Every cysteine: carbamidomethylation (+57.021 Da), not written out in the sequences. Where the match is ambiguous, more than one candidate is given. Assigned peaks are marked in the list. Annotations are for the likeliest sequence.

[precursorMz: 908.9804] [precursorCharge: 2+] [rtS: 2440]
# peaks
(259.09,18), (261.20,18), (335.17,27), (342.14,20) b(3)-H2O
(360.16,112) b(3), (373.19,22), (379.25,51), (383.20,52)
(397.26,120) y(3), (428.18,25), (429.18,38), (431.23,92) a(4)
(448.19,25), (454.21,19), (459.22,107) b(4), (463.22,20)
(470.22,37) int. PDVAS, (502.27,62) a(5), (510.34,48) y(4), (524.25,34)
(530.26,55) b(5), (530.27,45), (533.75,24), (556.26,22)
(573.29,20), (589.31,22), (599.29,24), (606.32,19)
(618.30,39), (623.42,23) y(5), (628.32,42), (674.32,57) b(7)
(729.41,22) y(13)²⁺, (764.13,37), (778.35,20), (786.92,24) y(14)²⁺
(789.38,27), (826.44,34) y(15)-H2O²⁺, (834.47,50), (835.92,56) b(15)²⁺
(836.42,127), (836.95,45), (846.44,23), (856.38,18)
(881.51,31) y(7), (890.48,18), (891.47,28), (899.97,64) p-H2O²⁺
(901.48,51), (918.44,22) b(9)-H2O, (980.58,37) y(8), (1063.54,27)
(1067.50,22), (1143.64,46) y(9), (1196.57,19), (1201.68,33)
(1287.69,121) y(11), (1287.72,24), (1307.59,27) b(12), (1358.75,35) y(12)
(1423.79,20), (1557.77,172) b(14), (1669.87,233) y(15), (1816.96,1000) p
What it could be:
* FPDVASGYVEEIIHLK (prob. 0.99)
Modified residues: none | Formula: C85H129N19O25 | Calculated mass: 1815.9407 Da | Error: +3.1 ppm | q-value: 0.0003 | Protein's organism: Mus musculus | Precursor neutral mass: 1815.946 Da | Stretches of unproven order: S6-G7

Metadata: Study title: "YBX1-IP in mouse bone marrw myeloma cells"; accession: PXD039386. Origin (species): Mus musculus. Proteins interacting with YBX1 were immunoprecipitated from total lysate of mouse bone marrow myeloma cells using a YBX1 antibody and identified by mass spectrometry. Recorded for this sample: material: bone marrow myeloma cells; treatment: immunoprecipitation with anti-YBX1 antibody; extract: YBX1 immunoprecipitate, in-gel trypsin digest. For digestion, trypsin was used. How were the spectra acquired? On Q Exactive HF, using CID.